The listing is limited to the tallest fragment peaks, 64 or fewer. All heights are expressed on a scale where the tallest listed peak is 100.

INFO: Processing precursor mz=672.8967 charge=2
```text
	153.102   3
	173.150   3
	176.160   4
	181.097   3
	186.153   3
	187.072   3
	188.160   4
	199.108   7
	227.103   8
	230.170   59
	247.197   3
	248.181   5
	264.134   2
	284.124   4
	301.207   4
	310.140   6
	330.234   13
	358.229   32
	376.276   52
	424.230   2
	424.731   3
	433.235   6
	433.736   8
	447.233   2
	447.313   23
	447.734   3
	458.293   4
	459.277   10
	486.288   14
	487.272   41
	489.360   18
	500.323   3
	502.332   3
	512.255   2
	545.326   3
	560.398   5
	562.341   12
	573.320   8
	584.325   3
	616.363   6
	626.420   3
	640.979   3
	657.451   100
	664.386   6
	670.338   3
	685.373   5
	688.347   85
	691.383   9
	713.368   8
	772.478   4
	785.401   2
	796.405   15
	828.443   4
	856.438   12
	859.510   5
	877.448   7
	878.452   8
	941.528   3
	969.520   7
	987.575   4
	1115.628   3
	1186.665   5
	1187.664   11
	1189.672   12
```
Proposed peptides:
- [TMT6plex]-QQSDPAIK[TMT6plex] - 0.99
PTMs: a TMT 6/10/11-plex tag on the N-terminus and a TMT 6/10/11-plex tag on K8
Chemical formula: C53[13C]8H103N13[15N]2O18
Theoretical neutral mass: 1343.7815 Da
Explained intensity: 62%
Backbone bonds with an ion: 7 of 7
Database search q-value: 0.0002
Species: Drosophila melanogaster
Measured neutral mass: 1343.779 Da
Peaks accounted for:
376.28: y1
489.36: y2
560.40: y3
657.45: y4
772.48: y5
859.51: y6
987.58: y7
358.23: b1
486.29: b2
573.32: b3
688.35: b4
785.40: b5
856.44: b6
969.52: b7
670.34: b4-H2O
330.23: a1
458.29: a2
545.33: a3
828.44: a6
941.53: a7
664.39: prec-NH3++
284.12: internal DPA
230.17: whole tag

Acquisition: The analysed material came from Drosophila melanogaster. Digest: trypsin. Data were collected with HCD fragmentation on Orbitrap Fusion.